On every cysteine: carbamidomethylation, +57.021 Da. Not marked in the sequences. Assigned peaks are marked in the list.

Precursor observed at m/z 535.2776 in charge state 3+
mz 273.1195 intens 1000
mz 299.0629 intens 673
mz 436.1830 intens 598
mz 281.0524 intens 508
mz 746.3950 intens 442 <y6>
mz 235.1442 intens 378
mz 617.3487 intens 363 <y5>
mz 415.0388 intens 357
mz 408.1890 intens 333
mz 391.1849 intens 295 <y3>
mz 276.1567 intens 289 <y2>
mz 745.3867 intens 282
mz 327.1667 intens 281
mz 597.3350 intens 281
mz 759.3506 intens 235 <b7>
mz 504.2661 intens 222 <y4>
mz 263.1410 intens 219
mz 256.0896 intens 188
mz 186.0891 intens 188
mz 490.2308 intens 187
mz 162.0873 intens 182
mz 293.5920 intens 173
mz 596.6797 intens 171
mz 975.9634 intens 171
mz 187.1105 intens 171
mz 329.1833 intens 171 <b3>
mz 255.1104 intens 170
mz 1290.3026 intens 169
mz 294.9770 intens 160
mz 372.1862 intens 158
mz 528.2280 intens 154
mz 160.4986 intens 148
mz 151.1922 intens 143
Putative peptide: KAESQTNVEILDEK - very strong
Formula: C67H114N18O27
Theoretical neutral mass: 1602.8101 Da
Error: +0.6 ppm
Matched intensity: 21%
Cleavages seen: 7 of 13
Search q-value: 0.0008
Precursor neutral mass: 1602.811 Da
Stretches of unproven order: K1-E3, S4-N7, E13-K14

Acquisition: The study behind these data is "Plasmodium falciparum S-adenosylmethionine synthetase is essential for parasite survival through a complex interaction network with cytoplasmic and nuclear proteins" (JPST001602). Experimental condition: organism: Plasmodium falciparum; strain: NF54; extract: streptavidin pull-down of biotinylated proteins; method: nanoLC-MS/MS Orbitrap Exploris 480 DDA positive mode. For digestion, trypsin was used. The fragmentation method was HCD.